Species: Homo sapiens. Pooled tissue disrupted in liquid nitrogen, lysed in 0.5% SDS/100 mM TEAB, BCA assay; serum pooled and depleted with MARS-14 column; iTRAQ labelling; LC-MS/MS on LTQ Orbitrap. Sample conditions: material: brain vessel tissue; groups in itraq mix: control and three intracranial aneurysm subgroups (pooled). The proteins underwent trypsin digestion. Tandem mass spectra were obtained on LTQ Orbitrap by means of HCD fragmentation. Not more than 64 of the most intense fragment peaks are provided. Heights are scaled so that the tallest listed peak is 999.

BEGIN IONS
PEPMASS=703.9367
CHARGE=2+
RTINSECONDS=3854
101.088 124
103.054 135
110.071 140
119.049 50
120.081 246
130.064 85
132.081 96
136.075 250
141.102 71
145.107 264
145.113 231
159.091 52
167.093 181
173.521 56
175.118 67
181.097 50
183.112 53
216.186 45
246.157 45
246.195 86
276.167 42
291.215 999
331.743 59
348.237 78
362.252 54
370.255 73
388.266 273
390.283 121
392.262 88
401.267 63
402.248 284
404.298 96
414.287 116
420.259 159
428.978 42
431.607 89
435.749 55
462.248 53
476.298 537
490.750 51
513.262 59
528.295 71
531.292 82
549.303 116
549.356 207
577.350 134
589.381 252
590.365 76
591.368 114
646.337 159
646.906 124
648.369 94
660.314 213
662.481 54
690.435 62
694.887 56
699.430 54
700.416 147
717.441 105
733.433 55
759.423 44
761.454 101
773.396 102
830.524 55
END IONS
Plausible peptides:
- (itraq4)-VLGYIQLGQK(itraq4) [99%]
Modifications: an iTRAQ 4-plex tag on the N-terminus and an iTRAQ 4-plex tag on K10
Formula: C60[13C]6H111N15[15N]2O16
Calculated monoisotopic mass: 1405.8537 Da
Error: +3.7 ppm
Cleavages seen: 6 of 9
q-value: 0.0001
Protein's organism: Homo sapiens
Peak annotations:
291.22,y(1)
476.30,y(3)
589.38,y(4)
717.44,y(5)
830.52,y(6)
414.29,b(3)
577.35,b(4)
690.44,b(5)
401.27,y(2)-H2O
402.25,y(2)-NH3
700.42,y(5)-NH3
216.19,a(1)
549.36,a(4)
136.08,imm(Y)